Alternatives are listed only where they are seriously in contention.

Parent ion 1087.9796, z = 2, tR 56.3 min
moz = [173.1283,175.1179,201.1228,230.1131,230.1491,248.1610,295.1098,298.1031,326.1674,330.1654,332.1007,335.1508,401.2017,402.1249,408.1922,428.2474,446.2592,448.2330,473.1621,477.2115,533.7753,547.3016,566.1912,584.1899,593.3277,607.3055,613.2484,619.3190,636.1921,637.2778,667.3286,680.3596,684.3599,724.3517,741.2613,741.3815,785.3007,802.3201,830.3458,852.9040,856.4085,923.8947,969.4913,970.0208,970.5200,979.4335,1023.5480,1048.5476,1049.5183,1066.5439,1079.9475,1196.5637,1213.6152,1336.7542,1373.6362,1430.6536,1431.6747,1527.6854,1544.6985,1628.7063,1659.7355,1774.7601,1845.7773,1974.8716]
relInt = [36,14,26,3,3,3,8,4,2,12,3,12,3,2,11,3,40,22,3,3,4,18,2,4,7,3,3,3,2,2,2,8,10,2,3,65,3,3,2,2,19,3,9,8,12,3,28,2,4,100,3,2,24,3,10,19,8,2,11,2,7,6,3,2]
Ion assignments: 1066.5439 -> y9, 741.3815 -> y6, 173.1283 -> a2, 201.1228 -> b2, 1213.6152 -> y10, 448.2330 -> y3, 1430.6536 -> y12, 856.4085 -> y7, 547.3016 -> y4, 175.1179 -> y1, 330.1654 -> b3, 335.1508 -> y2, 1544.6985 -> y13, 1373.6362 -> y11, 684.3599 -> y5, 969.4913 -> y8, 1659.7355 -> y14, 1774.7601 -> y15, 1049.5183 -> y9-NH3, 533.7753 -> y9++, 332.1007 -> internal NGC(+57.02), 785.3007 -> b8-NH3, 607.3055 -> y10++, 802.3201 -> b8, 613.2484 -> b6-H2O, 401.2017 -> b4, 619.3190 -> internal PLDGHV, 1527.6854 -> y13-NH3, 402.1249 -> internal DDNG, 724.3517 -> y6-NH3, 667.3286 -> y5-NH3
Sequence: SIEADDNGC(+57.02)FPLDGHVLC(+57.02)R (prob. 99%)
PTMs: carbamidomethylation on C9 and carbamidomethylation on C18
Formula: C90H139N27O32S2
Mass error: -3.4 ppm
Explained intensity: 70%
Bond coverage: 17 of 18
Protein: Zyxin (ZYX, Q15942)
Organism: Homo sapiens
Precursor neutral mass: 2173.945 Da

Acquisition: Sampled organism(s): Homo sapiens. Experimental condition: clinical group: rheumatoid arthritis; material: CD14+ monocytes; treatment: tocilizumab; time: 4 months; method: LC-MS/MS Q Exactive. Ion dissociation was performed by HCD.